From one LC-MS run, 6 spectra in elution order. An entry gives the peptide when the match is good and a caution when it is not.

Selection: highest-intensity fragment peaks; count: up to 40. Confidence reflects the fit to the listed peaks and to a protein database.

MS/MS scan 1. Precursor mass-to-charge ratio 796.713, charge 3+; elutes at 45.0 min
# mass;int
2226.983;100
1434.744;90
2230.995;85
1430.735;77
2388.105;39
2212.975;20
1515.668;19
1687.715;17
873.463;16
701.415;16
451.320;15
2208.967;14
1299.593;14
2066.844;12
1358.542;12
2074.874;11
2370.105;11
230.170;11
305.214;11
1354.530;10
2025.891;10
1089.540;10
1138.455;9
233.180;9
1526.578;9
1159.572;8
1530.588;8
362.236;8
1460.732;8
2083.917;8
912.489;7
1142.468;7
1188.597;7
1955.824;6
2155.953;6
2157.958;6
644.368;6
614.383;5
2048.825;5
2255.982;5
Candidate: (tmtpro)-GPGQMTTNADTDGDSYK(tmtpro), carrying a sodium ion in place of a proton (+21.982 Da) at an undetermined site - 40%
Peak identities: 305.214 cleaved tag, 362.236 b1, 451.320 y1, 614.383 y2, 644.368 b4, 701.415 y3, 873.463 y5, 1089.540 y7, 1299.593 b10, 1515.668 b12, 1687.715 b14

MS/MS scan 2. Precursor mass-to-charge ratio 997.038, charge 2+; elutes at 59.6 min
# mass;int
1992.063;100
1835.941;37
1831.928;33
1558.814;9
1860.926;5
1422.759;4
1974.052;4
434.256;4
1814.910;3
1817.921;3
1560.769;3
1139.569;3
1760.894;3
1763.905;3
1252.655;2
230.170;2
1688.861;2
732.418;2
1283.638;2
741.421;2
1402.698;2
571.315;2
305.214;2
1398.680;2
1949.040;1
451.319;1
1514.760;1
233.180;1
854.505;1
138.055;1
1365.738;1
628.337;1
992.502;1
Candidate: (tmtpro)-EHGLIFMETSAK(tmtpro) plus a sodium ion in place of a proton (+21.982 Da), site not determined - 40%
Peak identities: 305.214 cleaved tag, 434.256 b1, 451.319 y1, 571.315 b2, 628.337 b3, 741.421 b4, 854.505 b5, 992.502 y6, 1139.569 y7, 1252.655 y8, 1283.638 b8, 1365.738 y9, 1422.759 y10

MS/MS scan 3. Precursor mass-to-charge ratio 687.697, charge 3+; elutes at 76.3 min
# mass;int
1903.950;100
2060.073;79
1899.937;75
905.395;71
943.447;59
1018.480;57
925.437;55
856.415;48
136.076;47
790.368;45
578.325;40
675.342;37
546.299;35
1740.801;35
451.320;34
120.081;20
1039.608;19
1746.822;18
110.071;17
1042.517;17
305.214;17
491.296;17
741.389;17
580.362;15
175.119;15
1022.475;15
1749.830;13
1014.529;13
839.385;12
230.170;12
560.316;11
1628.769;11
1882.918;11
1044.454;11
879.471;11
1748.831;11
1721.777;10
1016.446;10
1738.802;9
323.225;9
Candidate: no reliable match

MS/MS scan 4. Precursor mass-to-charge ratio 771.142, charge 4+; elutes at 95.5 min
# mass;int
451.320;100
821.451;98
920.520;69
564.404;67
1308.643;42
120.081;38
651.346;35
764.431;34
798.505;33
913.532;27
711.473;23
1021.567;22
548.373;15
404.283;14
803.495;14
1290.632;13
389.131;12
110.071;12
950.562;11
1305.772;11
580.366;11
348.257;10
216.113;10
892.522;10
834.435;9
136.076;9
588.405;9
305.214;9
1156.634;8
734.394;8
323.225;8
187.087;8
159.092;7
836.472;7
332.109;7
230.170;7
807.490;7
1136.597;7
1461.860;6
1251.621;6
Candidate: (tmtpro)-VSC(cam)LGVTDDGM(cam)AVATGSWDSFLK(tmtpro) - 40% or (tmtpro)-VSC(cam)LGVTDDGMAVATGSWD(cam)SFLK(tmtpro) - 10%
Peak identities (best match): 120.081 F immonium, 159.092 W immonium, 305.214 cleaved tag, 332.109 int(TDD), 389.131 int(TDDG), 404.283 b1, 451.320 y1, 564.404 y2, 651.346 b3, 711.473 y3, 764.431 b4, 798.505 y4, 821.451 b5, 892.522 a6, 913.532 y5, 920.520 b6, 1021.567 b7, 1136.597 b8, 1251.621 b9, 1290.632 b10-H2O, 1308.643 b10

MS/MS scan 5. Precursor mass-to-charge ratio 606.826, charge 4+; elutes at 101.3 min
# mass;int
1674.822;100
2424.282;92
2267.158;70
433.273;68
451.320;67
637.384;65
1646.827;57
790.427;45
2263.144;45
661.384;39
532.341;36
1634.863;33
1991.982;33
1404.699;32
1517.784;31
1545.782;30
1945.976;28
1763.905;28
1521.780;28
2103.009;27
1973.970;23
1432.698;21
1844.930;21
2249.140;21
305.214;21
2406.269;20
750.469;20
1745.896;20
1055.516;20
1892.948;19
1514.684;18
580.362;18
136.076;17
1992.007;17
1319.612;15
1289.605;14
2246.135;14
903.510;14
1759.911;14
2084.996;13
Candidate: unassigned

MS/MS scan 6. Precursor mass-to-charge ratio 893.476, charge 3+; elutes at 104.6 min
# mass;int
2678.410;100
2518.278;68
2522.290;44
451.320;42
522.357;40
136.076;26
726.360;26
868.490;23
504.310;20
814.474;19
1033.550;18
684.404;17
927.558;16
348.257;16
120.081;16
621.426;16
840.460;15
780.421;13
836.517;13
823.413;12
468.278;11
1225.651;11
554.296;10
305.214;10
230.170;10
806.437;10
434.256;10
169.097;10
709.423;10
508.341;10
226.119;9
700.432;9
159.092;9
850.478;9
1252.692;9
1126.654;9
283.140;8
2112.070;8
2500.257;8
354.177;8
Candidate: (tmtpro)-YVAAMVLSAAGDTLGYFNGK(tmtpro) and a sodium ion in place of a proton (+21.982 Da), position not fixed by the fragments - 40%
Peak identities: 120.081 F immonium, 136.076 Y immonium, 305.214 cleaved tag, 451.320 y1, 468.278 b1, 508.341 y2, 709.423 b4, 726.360 y11-NH3^2, 840.460 b5, 2112.070 y18, 2678.410 precursor

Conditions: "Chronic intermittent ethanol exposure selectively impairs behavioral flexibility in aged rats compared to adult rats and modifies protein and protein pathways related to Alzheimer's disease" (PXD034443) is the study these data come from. The sample comes from Rattus norvegicus. Proteins were cut into peptides with trypsin. The instrument was Q Exactive HF.